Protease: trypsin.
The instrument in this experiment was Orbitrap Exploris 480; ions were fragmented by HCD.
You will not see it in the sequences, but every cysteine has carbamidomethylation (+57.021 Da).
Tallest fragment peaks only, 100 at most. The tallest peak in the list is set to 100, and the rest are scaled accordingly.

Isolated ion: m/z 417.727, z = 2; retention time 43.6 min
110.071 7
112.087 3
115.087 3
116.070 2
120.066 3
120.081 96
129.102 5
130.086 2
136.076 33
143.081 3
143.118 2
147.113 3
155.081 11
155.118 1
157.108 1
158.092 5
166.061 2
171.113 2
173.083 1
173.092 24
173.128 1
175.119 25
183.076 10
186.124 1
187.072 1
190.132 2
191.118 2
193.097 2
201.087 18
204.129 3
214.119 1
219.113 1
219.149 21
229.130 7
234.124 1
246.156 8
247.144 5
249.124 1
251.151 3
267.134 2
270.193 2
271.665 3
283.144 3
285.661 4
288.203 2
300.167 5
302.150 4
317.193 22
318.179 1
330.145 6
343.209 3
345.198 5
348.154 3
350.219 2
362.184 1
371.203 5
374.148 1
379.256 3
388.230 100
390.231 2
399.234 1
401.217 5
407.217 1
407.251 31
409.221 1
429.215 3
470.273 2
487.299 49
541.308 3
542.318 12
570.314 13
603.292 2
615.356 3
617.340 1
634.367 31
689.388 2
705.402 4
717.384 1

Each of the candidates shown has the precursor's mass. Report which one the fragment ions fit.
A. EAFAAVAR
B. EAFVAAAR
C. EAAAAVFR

The peptide is EAFVAAAR (B).

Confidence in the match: high
Marked peaks: immonium R-NH3 (112.087), internal-AA-CO (115.087), immonium F (120.081), internal-AA (143.081), internal-VA-CO (143.118), y1-H2O (157.108), y1-NH3 (158.092), internal-VA (171.113), a2 (173.092), y1 (175.119), b2-H2O (183.076), internal-AF-CO (191.118), b2 (201.087), internal-AAA (214.119), internal-AF (219.113), internal-FV-CO (219.149), y2-NH3 (229.130), y2 (246.156), internal-FV (247.144), y3-NH3 (300.167), y3 (317.193), internal-AFV (318.179), b3-H2O (330.145), b3 (348.154), y4-NH3 (371.203), y4 (388.230), b4-H2O (429.215), y5-NH3 (470.273), y5 (487.299), y6-NH3 (617.340), y6 (634.367), y7 (705.402)